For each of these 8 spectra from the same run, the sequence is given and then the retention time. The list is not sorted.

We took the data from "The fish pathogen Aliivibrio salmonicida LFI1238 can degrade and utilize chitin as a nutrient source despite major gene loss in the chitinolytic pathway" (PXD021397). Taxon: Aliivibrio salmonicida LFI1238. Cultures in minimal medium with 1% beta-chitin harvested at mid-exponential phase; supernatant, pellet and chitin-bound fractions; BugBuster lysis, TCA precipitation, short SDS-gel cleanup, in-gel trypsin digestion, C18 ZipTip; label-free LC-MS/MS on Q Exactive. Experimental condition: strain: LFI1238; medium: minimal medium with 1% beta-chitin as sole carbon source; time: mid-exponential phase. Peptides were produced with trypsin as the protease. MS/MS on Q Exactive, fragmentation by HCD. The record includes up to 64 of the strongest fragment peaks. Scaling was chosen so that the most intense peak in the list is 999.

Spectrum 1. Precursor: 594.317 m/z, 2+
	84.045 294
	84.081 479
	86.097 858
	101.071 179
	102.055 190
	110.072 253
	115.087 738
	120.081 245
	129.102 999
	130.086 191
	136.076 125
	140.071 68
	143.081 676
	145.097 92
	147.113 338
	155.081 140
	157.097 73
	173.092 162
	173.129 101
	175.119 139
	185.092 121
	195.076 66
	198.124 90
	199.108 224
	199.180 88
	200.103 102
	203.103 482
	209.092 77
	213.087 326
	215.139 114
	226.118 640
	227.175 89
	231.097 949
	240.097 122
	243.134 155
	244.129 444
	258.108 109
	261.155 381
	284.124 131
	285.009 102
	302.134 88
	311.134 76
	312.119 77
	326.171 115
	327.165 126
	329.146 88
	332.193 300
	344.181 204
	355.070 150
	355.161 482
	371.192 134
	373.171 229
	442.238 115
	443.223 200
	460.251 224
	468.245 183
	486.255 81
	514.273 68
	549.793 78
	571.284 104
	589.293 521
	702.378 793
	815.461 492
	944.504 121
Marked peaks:
- y1 +K, 147.113
- y2 +N, 261.155
- y3 +A, 332.193
- y4 +Q, 460.251
- y5 +E, 589.293
- y6 +I, 702.378
- y7 +I, 815.461
- y8 +E, 944.504
- b2 +AA, 143.081
- b3 +T, 244.129
- b4 +E, 373.171
- b5 +I, 486.255
- y1-H2O, 129.102
- y1-NH3, 130.086
- y4-H2O, 442.238
- y4-NH3, 443.223
- y5-H2O, 571.284
- y9-H2O++, 514.273
- y10-H2O++, 549.793
- b3-H2O, 226.118
- b4-H2O, 355.161
- b5-H2O, 468.245
- a2, 115.087
- int(AT-CO), 145.097
- int(AT-H2O), 155.081
- int(AT), 173.092
- int(II-CO), 199.180
- int(QA), 200.103
- int(TE-CO), 203.103
- int(TE-H2O), 213.087
- int(EI-CO), 215.139
- int(II), 227.175
- int(TE), 231.097
- int(EQ-H2O), 240.097
- int(EI), 243.134
- int(EQ), 258.108
- int(ATE-H2O), 284.124
- int(ATE), 302.134
- int(EQA-H2O), 311.134
- int(TEI-H2O), 326.171
- int(EQA), 329.146
- int(TEI), 344.181
- int(IEQ), 371.192
- E-H2O immonium, 84.045
- K-NH3 immonium, 84.081
- L/I immonium, 86.097
- Q immonium, 101.071
- E immonium, 102.055
ID: AATEIIEQANK - 99%
Recorded at 18.1 min

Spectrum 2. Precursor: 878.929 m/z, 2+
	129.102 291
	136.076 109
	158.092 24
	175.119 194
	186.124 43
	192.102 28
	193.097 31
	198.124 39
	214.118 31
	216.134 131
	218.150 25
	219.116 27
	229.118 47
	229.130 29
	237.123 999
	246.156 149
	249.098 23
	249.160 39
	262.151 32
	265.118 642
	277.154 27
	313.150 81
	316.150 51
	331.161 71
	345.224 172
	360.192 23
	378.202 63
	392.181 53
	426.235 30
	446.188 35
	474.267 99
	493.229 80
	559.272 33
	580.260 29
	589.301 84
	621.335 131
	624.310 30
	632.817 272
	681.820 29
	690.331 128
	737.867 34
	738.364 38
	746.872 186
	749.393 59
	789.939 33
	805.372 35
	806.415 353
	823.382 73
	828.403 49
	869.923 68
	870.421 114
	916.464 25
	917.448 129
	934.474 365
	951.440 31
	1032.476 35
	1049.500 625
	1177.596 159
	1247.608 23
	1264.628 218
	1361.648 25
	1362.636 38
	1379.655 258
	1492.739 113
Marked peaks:
- y1 +R, 175.119
- y2 +A, 246.156
- y3 +V, 345.224
- y4 +E, 474.267
- y5 +F, 621.335
- y6 +Q, 749.393
- y7 +G, 806.415
- y8 +Q, 934.474
- y9 +D, 1049.500
- y10 +K, 1177.596
- y10++, 589.301
- y11 +S, 1264.628
- y11++, 632.817
- y12 +D, 1379.655
- y12++, 690.331
- y13 +L, 1492.739
- y13++, 746.872
- y14++ +Y, 828.403
- b2 +TY, 265.118
- b3 +L, 378.202
- b4 +D, 493.229
- b5 +S, 580.260
- b7 +KD, 823.382
- b8 +Q, 951.440
- y1-NH3, 158.092
- y2-NH3, 229.130
- y8-H2O, 916.464
- y8-NH3, 917.448
- y9-NH3, 1032.476
- y11-NH3, 1247.608
- y11-NH3++, 624.310
- y12-H2O, 1361.648
- y12-NH3, 1362.636
- y12-NH3++, 681.820
- y13-H2O++, 737.867
- y13-NH3++, 738.364
- b3-H2O, 360.192
- b7-H2O, 805.372
- a2, 237.123
- p-H2O++, 869.923
- p-NH3++, 870.421
- int(SK-H2O), 198.124
- int(SK), 216.134
- int(LD), 229.118
- int(YL-CO), 249.160
- int(YL), 277.154
- int(DSK-H2O), 313.150
- int(LDS), 316.150
- int(DSK), 331.161
- int(YLD), 392.181
- int(DSKD), 446.188
- Y immonium, 136.076
ID: TYLDSKDQGQFEVAR - 99%
Recorded at 22.2 min

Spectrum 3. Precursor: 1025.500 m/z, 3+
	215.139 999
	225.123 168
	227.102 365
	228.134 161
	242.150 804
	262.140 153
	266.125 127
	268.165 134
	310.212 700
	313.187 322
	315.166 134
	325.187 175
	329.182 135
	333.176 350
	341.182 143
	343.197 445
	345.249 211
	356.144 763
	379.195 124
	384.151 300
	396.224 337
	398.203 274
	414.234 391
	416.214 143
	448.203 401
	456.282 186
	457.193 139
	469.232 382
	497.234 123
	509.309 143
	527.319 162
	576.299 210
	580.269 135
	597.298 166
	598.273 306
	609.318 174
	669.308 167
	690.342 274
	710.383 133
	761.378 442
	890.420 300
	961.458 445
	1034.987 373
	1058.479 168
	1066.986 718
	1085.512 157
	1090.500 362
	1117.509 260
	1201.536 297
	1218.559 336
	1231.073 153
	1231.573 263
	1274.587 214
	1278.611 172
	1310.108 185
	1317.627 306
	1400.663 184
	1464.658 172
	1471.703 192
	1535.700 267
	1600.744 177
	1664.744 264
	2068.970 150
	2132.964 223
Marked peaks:
- y2 +DK, 262.140
- y3 +A, 333.176
- y4 +D, 448.203
- y5 +K, 576.299
- y6 +N, 690.342
- y7 +A, 761.378
- y8 +E, 890.420
- y9 +A, 961.458
- y10 +E, 1090.500
- y11 +Q, 1218.559
- y12 +V, 1317.627
- y13 +M(ox), 1464.658
- y14 +A, 1535.700
- y15 +E, 1664.744
- y19, 2132.964
- y19++, 1066.986
- y20++ +T, 1117.509
- y23++ +GGL, 1231.073
- y24++ +S, 1274.587
- y25++ +A, 1310.108
- b2 +IT, 215.139
- b4 +IQ, 456.282
- b5 +A, 527.319
- y3-H2O, 315.166
- y11-NH3, 1201.536
- y13-CH4SO, 1400.663
- y14-CH4SO, 1471.703
- y15-CH4SO, 1600.744
- y19-CH4SO, 2068.970
- y19-CH4SO++, 1034.987
- y19-NH3++, 1058.479
- y20-CH4SO++, 1085.512
- b3-H2O, 310.212
- b5-H2O, 509.309
- b8-H2O, 710.383
- int(PE), 227.102
- int(VQ), 228.134
- int(IQ), 242.150
- int(IQA), 313.187
- int(TIQ-H2O), 325.187
- int(GGLT), 329.182
- int(TIQ), 343.197
- int(PEE), 356.144
- int(TIQA), 414.234
- int(TPEE), 457.193
- int(PEEI), 469.232
- int(PEEIE), 598.273
- int(PEEIEA), 669.308
- y23++ 13C, 1231.573
ID: ITIQASGGLTPEEIEAM(ox)VQEAEANKDADK - 99%
Recorded at 43.5 min

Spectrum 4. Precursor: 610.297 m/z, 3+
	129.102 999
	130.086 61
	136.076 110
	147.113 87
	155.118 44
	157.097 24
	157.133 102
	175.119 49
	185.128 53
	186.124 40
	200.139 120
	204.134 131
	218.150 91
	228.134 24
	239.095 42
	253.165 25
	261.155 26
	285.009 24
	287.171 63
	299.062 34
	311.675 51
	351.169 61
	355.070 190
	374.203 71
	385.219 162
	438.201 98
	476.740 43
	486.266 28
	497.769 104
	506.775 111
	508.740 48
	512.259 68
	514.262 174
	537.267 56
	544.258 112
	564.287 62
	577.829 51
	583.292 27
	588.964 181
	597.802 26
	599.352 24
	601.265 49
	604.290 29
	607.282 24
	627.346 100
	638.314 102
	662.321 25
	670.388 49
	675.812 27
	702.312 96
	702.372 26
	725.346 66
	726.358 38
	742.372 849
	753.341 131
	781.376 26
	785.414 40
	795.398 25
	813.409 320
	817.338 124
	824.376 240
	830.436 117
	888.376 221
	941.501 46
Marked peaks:
- y1 +K, 147.113
- y2 +G, 204.134
- y3 +M(ox), 351.169
- y4 +S, 438.201
- y5 +Y, 601.265
- y6 +T, 702.312
- y7 +D, 817.338
- y8 +A, 888.376
- y9++ +K, 508.740
- y10++ +A, 544.258
- b3 +RID, 385.219
- b4 +E, 514.262
- b5 +L, 627.346
- b6 +D, 742.372
- b7 +A, 813.409
- b8 +K, 941.501
- b9++ +A, 506.775
- b10++ +D, 564.287
- y1-H2O, 129.102
- y1-NH3, 130.086
- y2-H2O, 186.124
- y3-CH4SO, 287.171
- y4-CH4SO, 374.203
- y5-CH4SO, 537.267
- y6-CH4SO, 638.314
- y7-CH4SO, 753.341
- y8-CH4SO, 824.376
- y9-CH4SO++, 476.740
- y10-CH4SO++, 512.259
- b2-NH3, 253.165
- b6-NH3, 725.346
- b7-H2O, 795.398
- b9-H2O++, 497.769
- a4, 486.266
- a5, 599.352
- a7, 785.414
- p-CH4SO+++, 588.964
- p-H2O+++, 604.290
- int(AK), 200.139
- Y immonium, 136.076
ID: RIDELDAKADTYSM(ox)GK - 99%
Recorded at 16.3 min

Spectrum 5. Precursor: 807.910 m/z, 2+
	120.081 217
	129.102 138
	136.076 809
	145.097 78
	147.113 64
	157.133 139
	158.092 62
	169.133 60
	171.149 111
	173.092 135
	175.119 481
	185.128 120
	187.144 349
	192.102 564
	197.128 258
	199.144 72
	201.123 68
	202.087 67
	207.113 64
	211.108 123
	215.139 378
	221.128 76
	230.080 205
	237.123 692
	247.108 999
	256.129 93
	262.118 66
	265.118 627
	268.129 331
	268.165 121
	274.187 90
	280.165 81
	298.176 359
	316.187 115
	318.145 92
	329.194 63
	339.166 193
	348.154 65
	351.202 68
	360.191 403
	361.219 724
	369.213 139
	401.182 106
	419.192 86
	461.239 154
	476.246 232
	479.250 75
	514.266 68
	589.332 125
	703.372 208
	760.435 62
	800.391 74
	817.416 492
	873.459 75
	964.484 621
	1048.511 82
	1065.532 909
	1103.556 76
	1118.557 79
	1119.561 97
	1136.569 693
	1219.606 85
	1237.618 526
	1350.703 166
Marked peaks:
- y1 +R, 175.119
- y2 +V, 274.187
- y3 +S, 361.219
- y4 +D, 476.246
- y5 +L, 589.332
- y6 +N, 703.372
- y7 +N, 817.416
- y8 +F, 964.484
- y9 +T, 1065.532
- y10 +A, 1136.569
- y11 +T, 1237.618
- y12 +L, 1350.703
- b2 +YT, 265.118
- b4 +LT, 479.250
- y1-NH3, 158.092
- y7-NH3, 800.391
- y9-NH3, 1048.511
- y10-H2O, 1118.557
- y11-H2O, 1219.606
- b2-H2O, 247.108
- b3-H2O, 360.191
- b4-H2O, 461.239
- a2, 237.123
- int(TA-CO), 145.097
- int(TA), 173.092
- int(TL-CO), 187.144
- int(TL-H2O), 197.128
- int(TL), 215.139
- int(FN), 262.118
- int(TLT-H2O), 298.176
- int(TLT), 316.187
- F immonium, 120.081
- Y immonium, 136.076
- y10-H2O 13C, 1119.561
ID: YTLTATFNNLDSVR - 99%
Recorded at 39.3 min

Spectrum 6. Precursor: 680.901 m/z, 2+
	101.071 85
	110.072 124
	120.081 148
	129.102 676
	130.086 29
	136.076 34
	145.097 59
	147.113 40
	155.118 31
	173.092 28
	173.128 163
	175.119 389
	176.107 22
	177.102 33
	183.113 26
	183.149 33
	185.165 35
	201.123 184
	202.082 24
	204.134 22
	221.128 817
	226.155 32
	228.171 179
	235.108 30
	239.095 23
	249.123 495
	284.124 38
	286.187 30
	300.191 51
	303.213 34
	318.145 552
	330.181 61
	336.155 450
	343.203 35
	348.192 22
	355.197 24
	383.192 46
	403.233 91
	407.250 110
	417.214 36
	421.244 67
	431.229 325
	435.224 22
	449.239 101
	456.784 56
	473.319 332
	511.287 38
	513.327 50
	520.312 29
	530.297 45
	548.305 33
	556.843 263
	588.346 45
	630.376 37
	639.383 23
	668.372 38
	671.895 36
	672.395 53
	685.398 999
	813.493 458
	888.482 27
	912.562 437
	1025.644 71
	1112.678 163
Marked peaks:
- y1 +R, 175.119
- y2 +K, 303.213
- y4 +AV, 473.319
- y5 +D, 588.346
- y6 +P, 685.398
- y6++, 343.203
- y7 +K, 813.493
- y7++, 407.250
- y8 +V, 912.562
- y8++, 456.784
- y9 +I, 1025.644
- y9++, 513.327
- y10 +S, 1112.678
- y10++, 556.843
- y11++ +F, 630.376
- b2 +TF, 249.123
- b3 +S, 336.155
- b4 +I, 449.239
- b5 +V, 548.305
- b8 +KPD, 888.482
- y2-NH3, 286.187
- y6-NH3, 668.372
- b3-H2O, 318.145
- b4-H2O, 431.229
- b5-H2O, 530.297
- a2, 221.128
- a4, 421.244
- a5, 520.312
- p-H2O++, 671.895
- int(SI-CO), 173.128
- int(SI-H2O), 183.113
- int(SI), 201.123
- int(KP), 226.155
- int(VK), 228.171
- int(FS), 235.108
- int(PDA), 284.124
- int(SIV), 300.191
- int(FSI-H2O), 330.181
- int(FSI), 348.192
- int(PDAV), 383.192
- int(PDAVK), 511.287
- F immonium, 120.081
- p-H2O++ 13C, 672.395
ID: TFSIVKPDAVKR - 99%
Recorded at 18.2 min

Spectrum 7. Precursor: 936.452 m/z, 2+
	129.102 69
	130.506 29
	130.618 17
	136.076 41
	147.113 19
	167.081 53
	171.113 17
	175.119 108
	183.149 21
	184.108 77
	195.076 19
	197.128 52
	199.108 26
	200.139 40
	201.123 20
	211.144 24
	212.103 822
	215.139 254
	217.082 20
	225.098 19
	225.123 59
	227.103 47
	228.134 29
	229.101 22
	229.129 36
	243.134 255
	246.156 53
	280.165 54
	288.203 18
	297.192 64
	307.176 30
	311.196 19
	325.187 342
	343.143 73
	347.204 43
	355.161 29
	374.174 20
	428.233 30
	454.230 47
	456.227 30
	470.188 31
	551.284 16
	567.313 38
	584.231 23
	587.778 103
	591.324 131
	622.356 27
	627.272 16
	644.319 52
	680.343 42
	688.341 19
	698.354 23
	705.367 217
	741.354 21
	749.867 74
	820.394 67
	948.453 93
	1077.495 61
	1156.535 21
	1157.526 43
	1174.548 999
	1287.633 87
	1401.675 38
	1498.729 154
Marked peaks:
- y1 +R, 175.119
- y2 +A, 246.156
- y3 +T, 347.204
- y5 +PF, 591.324
- y6 +N, 705.367
- y7 +D, 820.394
- y8 +Q, 948.453
- y9 +E, 1077.495
- y10 +P, 1174.548
- y10++, 587.778
- y11 +L, 1287.633
- y11++, 644.319
- y12 +N, 1401.675
- y13 +P, 1498.729
- y13++, 749.867
- b2 +EL, 243.134
- b3 +M, 374.174
- b6 +PNL, 698.354
- y2-NH3, 229.129
- y6-NH3, 688.341
- y10-H2O, 1156.535
- y10-NH3, 1157.526
- y13-NH3++, 741.354
- b2-H2O, 225.123
- b6-H2O, 680.343
- a2, 215.139
- int(LP-CO), 183.149
- int(PN-CO), 184.108
- int(PE-CO), 199.108
- int(NL-CO), 200.139
- int(LP), 211.144
- int(PN), 212.103
- int(PE), 227.103
- int(NL), 228.134
- int(MP), 229.101
- int(PNL), 325.187
- int(MPN), 343.143
- int(PEQ), 355.161
- int(NLPE), 454.230
- int(LMPN), 456.227
- int(PEQD), 470.188
- int(PNLPE), 551.284
- int(PEQDN), 584.231
ID: ELMPNLPEQDNPFTAR - 99%
Recorded at 45.3 min

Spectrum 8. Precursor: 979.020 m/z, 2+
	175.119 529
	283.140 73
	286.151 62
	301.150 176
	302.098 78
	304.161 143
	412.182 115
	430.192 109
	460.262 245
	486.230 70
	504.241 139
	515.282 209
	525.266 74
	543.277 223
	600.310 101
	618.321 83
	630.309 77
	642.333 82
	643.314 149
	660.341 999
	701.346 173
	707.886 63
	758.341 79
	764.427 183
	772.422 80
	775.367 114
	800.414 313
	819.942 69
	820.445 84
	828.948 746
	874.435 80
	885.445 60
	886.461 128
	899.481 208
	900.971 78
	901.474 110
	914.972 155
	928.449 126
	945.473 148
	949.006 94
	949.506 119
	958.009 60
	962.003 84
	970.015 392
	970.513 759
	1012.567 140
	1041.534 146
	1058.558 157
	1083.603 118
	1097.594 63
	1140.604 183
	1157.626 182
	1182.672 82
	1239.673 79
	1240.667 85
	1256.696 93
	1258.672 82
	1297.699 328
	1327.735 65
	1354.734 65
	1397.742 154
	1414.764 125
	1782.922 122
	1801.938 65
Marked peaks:
- y1 +R, 175.119
- y2 +E, 304.161
- y3 +R, 460.262
- y5 +AE, 660.341
- y6 +D, 775.367
- y7 +V, 874.435
- y8 +A, 945.473
- y9 +L, 1058.558
- y10 +V, 1157.626
- y11 +V, 1256.696
- y12 +A, 1327.735
- y13 +S, 1414.764
- y13++, 707.886
- y14++ +I, 764.427
- y15++ +E, 828.948
- y16++ +D, 886.461
- y17++ +G, 914.972
- b3 +KGD, 301.150
- b4 +E, 430.192
- b5 +I, 543.277
- b6 +S, 630.309
- b7 +A, 701.346
- b8 +V, 800.414
- b9 +V, 899.481
- b10 +L, 1012.567
- b11 +A, 1083.603
- b12 +V, 1182.672
- b13 +D, 1297.699
- b17, 1782.922
- y2-H2O, 286.151
- y5-H2O, 642.333
- y5-NH3, 643.314
- y6-NH3, 758.341
- y8-NH3, 928.449
- y9-NH3, 1041.534
- y10-NH3, 1140.604
- y11-NH3, 1239.673
- y13-NH3, 1397.742
- y15-H2O++, 819.942
- b3-H2O, 283.140
- b4-H2O, 412.182
- b5-H2O, 525.266
- a5, 515.282
- a8, 772.422
- p-H2O++, 970.015
- p-NH3++, 970.513
- int(GDE), 302.098
- int(AERE), 486.230
- y15-H2O++ 13C, 820.445
- y11-NH3 13C, 1240.667
ID: KGDEISAVVLAVDAERER - 99%
Recorded at 32.0 min